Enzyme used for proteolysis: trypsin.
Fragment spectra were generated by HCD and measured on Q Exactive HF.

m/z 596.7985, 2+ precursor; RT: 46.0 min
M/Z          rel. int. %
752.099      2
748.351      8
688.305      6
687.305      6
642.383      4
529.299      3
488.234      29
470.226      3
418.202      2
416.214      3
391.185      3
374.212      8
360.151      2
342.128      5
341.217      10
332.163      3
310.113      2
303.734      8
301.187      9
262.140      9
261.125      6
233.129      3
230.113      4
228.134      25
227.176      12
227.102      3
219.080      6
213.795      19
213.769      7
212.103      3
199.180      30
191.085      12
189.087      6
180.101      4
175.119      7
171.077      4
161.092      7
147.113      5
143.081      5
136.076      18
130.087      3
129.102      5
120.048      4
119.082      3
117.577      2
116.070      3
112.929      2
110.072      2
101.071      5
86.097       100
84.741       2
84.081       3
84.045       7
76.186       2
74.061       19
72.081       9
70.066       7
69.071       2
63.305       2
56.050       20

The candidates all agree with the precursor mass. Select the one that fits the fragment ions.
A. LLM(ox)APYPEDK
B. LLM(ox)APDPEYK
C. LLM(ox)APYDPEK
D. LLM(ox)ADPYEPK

A fits best. The b and y ions that match come to 7 for A, 4 for B, 5 for C and 4 for D.

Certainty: 99%
Peaks accounted for: 70.066 [imm. P] | 84.045 [imm. E-18] | 84.081 [imm. K-17] | 86.097 [imm. L/I] | 129.102 [y_1-18] | 130.087 [y_1-17] | 136.076 [imm. Y] | 147.113 [y_1] | 191.085 [int. M(ox)A-28] | 199.180 [a_2] | 219.080 [int. M(ox)A] | 227.102 [int. PE] | 227.176 [b_2] | 261.125 [int. LM(ox)] | 262.140 [y_2] | 332.163 [int. LM(ox)A] | 342.128 [int. PED] | 374.212 [b_3] | 391.185 [y_3] | 470.226 [y_4-18] | 488.234 [y_4] | 748.351 [y_6]